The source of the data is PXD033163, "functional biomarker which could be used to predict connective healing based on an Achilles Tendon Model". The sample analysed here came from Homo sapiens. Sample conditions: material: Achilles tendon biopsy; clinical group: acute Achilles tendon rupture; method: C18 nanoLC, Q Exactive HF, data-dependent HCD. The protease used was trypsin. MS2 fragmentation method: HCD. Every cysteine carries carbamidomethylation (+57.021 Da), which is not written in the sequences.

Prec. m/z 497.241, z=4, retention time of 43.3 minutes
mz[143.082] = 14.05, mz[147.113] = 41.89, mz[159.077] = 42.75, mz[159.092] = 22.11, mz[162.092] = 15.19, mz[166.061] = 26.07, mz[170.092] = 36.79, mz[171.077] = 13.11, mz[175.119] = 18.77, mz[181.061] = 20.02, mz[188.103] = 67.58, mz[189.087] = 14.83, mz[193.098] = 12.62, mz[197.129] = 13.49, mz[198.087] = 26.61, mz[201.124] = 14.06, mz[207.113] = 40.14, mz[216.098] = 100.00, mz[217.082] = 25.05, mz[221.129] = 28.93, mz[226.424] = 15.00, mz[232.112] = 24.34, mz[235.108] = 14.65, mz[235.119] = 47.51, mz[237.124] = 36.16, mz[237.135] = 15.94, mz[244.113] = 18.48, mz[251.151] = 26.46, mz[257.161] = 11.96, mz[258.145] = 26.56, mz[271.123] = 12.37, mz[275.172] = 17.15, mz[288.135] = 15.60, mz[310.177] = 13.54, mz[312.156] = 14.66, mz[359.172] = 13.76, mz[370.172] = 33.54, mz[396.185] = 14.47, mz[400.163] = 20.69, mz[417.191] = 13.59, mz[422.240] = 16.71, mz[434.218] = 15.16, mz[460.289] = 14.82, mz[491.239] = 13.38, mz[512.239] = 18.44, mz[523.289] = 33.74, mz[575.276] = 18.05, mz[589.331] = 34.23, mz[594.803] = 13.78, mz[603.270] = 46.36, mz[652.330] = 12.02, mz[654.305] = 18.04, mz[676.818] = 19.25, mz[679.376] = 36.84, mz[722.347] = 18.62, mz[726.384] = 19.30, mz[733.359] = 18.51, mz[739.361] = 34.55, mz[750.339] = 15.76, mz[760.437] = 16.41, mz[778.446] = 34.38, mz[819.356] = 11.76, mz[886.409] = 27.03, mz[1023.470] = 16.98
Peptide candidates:
- GTFSQLSELHCDKLHVD - 0.90
Modified residues: only the fixed ones
Formula: C85H132N24O29S
Theoretical neutral mass: 1984.9313 Da
Bond coverage: 7 of 16
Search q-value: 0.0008
Source protein: Hemoglobin subunit delta (HBD, P02042)
Location: 84-100
Organism: Homo sapiens
Peptide ends: one end was not made by the enzyme
Order not fixed by the main ion series: G1-T2, F3-Q5, S7-L9, D12-L14, H15-D17
Peak annotations: 159.077 [b2], 288.135 [b3-H2O], 370.172 [y3], 512.239 [y8++], 676.818 [y11++], 726.384 [y6], 733.359 [y12++], 886.409 [y7], 1023.470 [y8]